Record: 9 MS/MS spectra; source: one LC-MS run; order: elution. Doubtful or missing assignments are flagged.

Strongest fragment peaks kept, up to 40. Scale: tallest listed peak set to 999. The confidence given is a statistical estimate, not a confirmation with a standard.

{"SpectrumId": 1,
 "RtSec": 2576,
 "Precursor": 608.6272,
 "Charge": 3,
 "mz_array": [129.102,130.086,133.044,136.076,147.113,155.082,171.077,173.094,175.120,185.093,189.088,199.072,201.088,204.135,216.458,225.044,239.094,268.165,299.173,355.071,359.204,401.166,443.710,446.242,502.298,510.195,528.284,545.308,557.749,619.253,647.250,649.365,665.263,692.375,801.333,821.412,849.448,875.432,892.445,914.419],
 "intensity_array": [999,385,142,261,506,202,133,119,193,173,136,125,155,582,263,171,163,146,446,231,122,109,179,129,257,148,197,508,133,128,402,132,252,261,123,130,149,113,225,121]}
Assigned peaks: 147.11 = y1; 204.14 = y2; 545.31 = y5; 692.38 = y6; 821.41 = y7; 892.45 = y8; 665.26 = b6; 129.10 = y1-H2O; 130.09 = y1-NH3; 528.28 = y5-NH3; 875.43 = y8-NH3; 199.07 = b2-H2O; 510.20 = b5-H2O; 647.25 = b6-H2O; 801.33 = b8-H2O; 401.17 = b8-H2O^2+; 914.42 = b9-H2O; 557.75 = b11-H2O^2+; 189.09 = a2; 155.08 = internal-PG; 173.09 = internal-AE-CO; 185.09 = internal-PS; 201.09 = internal-AE; 268.17 = internal-PGI
Top candidate: ESSSHHPGIAEFPSR[Deamidated]GK 40% or none of these 60%
Measured neutral mass: 1822.860 Da

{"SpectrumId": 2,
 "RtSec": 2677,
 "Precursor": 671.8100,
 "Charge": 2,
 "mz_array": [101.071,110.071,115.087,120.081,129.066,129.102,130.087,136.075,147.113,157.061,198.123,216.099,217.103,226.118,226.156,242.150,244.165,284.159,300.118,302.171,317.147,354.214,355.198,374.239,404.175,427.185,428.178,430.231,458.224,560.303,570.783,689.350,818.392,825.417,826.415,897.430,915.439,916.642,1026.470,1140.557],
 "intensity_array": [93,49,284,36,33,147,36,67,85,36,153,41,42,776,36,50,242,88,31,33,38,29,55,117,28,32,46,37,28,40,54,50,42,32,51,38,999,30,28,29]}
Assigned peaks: 147.11 = y1; 374.24 = y4; 560.30 = y6; 689.35 = y7; 818.39 = y8; 915.44 = y9; 458.22 = y9^2+; 1140.56 = y11; 570.78 = y11^2+; 300.12 = b3; 428.18 = b4; 129.10 = y1-H2O; 130.09 = y1-NH3; 897.43 = y9-H2O; 1026.47 = y10-NH3; 427.19 = internal-PEEA; 101.07 = immonium Q
Top candidate: SDPQPEEADGGLK 99%
Mods: none
Calculated monoisotopic mass: 1341.6048 Da
Matched intensity: 46%
Backbone bonds with an ion: 8 of 12
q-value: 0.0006
Protein match: F-actin-capping protein subunit alpha-1 (CAPZA1, P52907)
Measured neutral mass: 1341.605 Da
Specificity: one end was not made by the enzyme

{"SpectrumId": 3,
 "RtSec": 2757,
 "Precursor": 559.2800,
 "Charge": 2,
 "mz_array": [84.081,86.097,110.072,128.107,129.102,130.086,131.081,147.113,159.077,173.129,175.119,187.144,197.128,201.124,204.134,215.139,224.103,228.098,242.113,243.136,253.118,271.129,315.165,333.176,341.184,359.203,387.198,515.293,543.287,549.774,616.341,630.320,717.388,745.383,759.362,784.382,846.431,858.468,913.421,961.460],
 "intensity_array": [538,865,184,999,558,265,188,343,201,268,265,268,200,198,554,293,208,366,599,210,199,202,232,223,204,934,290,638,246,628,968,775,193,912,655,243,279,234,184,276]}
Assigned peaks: 175.12 = y1; 359.20 = y3; 515.29 = y5; 630.32 = y6; 159.08 = b2; 228.10 = b3-H2O; 341.18 = b4-H2O; 131.08 = a2; 86.10 = immonium L/I
Top candidate: ASSLES[Formyl]GVPSR 70% or ASSLESGVPS[Formyl]R 15% or none of these 15%
The site of the modification is ambiguous.
Measured neutral mass: 1116.545 Da

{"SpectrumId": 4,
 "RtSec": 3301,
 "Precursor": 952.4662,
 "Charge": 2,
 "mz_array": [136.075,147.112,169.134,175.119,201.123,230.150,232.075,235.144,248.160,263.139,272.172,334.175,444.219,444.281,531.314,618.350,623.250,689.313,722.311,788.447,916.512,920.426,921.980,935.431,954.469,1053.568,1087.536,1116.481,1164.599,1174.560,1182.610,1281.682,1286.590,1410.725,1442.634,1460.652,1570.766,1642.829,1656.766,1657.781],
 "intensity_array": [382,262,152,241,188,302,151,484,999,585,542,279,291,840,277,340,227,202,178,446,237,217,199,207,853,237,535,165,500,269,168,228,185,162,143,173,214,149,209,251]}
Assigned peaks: 147.11 = y1; 248.16 = y2; 444.28 = y4; 531.31 = y5; 618.35 = y6; 788.45 = y8; 916.51 = y9; 1053.57 = y10; 1182.61 = y11; 1281.68 = y12; 1410.73 = y13; 1570.77 = y14; 263.14 = b2; 334.18 = b3; 623.25 = b5; 722.31 = b6; 1116.48 = b9; 1286.59 = b11; 1460.65 = b13; 1656.77 = b15; 230.15 = y2-H2O; 1164.60 = y11-H2O; 1442.63 = b13-H2O; 235.14 = a2; 201.12 = internal-LS; 232.08 = internal-AC[Carbamidomethyl]; 136.08 = immonium Y; 1657.78 = b15 M+1
Top candidate: VYAC[Carbamidomethyl]EVT[Formyl]HQGLSSPVTK 90%
Mods: carbamidomethylation on C4 and formylation on T7
Calculated monoisotopic mass: 1902.9146 Da
Matched intensity: 70%
Backbone bonds with an ion: 13 of 16
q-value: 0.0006
Measured neutral mass: 1902.918 Da

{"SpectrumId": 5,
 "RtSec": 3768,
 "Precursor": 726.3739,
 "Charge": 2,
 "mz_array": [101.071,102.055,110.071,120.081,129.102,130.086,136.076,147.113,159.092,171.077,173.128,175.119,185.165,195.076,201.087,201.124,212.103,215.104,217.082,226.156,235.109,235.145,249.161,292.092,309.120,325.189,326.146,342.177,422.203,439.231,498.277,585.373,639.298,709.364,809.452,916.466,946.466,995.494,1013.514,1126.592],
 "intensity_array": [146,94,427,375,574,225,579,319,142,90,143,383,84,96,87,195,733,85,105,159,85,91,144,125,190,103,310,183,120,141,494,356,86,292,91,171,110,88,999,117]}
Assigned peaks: 147.11 = y1; 916.47 = y8; 1013.51 = y9; 1126.59 = y10; 212.10 = b2; 326.15 = b3; 439.23 = b4; 129.10 = y1-H2O; 130.09 = y1-NH3; 195.08 = b2-NH3; 309.12 = b3-NH3; 422.20 = b4-NH3; 325.19 = internal-PNL; 639.30 = internal-PPETVD; 102.06 = immonium E
Top candidate: NPNLPPETVDS[Formyl]LK 20% or NPNLPPET[Formyl]VDSLK 15% or none of these 65%
The site of the modification is ambiguous.
Measured neutral mass: 1450.733 Da

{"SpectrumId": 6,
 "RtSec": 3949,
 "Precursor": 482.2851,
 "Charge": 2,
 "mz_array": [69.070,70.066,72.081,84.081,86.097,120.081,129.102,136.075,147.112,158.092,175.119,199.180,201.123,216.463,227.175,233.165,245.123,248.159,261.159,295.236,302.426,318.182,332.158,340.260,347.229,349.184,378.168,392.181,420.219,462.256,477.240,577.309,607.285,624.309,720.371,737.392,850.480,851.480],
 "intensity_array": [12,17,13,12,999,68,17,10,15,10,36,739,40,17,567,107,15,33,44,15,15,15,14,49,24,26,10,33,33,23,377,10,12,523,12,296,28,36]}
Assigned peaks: 175.12 = y1; 624.31 = y5; 737.39 = y6; 850.48 = y7; 227.18 = b2; 340.26 = b3; 158.09 = y1-NH3; 607.29 = y5-NH3; 720.37 = y6-NH3; 199.18 = a2; 84.08 = immonium K-NH3; 86.10 = immonium L/I
Top candidate: LLLLGKC[Trioxidation]R 80% or none of these 20%
Measured neutral mass: 962.556 Da

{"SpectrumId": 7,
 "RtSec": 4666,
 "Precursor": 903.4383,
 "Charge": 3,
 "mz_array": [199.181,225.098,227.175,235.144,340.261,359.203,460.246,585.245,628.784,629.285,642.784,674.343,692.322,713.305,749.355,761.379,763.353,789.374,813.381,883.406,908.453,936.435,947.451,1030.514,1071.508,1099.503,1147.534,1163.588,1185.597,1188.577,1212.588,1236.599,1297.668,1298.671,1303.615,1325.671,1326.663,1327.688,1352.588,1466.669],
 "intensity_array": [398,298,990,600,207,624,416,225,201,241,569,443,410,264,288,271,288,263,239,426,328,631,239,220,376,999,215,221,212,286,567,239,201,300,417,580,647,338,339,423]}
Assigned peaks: 460.25 = y4; 674.34 = y6; 789.37 = y7; 936.44 = y8; 1099.50 = y9; 1212.59 = y10; 1325.67 = y11; 763.35 = b6; 642.78 = b11^2+; 692.32 = b12^2+; 235.14 = a2
Top candidate: YVSHFETEGPHVLLYFDS[Formyl]VPTSR 35% or none of these 65%
Measured neutral mass: 2707.293 Da

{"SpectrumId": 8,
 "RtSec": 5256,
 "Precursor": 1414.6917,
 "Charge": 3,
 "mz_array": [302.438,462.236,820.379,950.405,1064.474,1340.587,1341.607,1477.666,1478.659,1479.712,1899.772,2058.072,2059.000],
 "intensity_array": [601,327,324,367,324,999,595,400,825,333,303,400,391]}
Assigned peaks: 462.24 = y3; 820.38 = y6; 1064.47 = y8; 1340.59 = y10; 1477.67 = y11
Top candidate: LKHLIVTPSGC[Carbamidomethyl]GEQN[Deamidated]M[Oxidation]IGMTPTVIAVHYLDETEQWEK 20% or LKHLIVTPSGC[Carbamidomethyl]GEQNM[Oxidation]IGMTPTVIAVHYLDETEQ[Deamidated]WEK 10% or LKHLIVTPSGC[Carbamidomethyl]GEQNM[Oxidation]IGMTPTVIAVHYLDETEQWEK picked at isotope +1 5% or LKHLIVTPSGC[Carbamidomethyl]GEQ[Deamidated]NM[Oxidation]IGMTPTVIAVHYLDETEQWEK 5% or none of these 60%
Measured neutral mass: 4241.053 Da

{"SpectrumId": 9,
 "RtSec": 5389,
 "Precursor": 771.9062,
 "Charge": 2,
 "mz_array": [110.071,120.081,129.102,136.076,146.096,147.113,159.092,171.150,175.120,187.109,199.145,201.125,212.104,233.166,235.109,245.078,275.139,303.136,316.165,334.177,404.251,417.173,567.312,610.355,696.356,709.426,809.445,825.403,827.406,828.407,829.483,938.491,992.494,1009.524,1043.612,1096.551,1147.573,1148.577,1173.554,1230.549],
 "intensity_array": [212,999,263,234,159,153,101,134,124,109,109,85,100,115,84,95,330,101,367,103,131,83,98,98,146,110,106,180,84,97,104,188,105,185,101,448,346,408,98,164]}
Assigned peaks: 147.11 = y1; 404.25 = y3; 567.31 = y4; 696.36 = y5; 825.40 = y6; 938.49 = y7; 1009.52 = y8; 1096.55 = y9; 187.11 = b2; 334.18 = b3; 129.10 = y1-H2O; 992.49 = y8-NH3; 316.17 = b3-H2O; 201.13 = internal-LS; 235.11 = internal-SF; 120.08 = immonium F; 136.08 = immonium Y
Top candidate: VSFLSALEEYT[Formyl]KK 50% or VSFLSALEEYTK[Formyl]K 40%
The site of the modification is ambiguous.
Protein match: Apolipoprotein A-I (APOA1, P02647)
Measured neutral mass: 1541.798 Da

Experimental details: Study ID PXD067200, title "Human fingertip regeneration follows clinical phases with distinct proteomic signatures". Species of origin: Homo sapiens. Sample conditions: material: wound fluid; clinical group: fingertip amputation wound; treatment: silicone finger cap. Peptides were generated by digestion with trypsin. Instrument of acquisition: Q Exactive HF.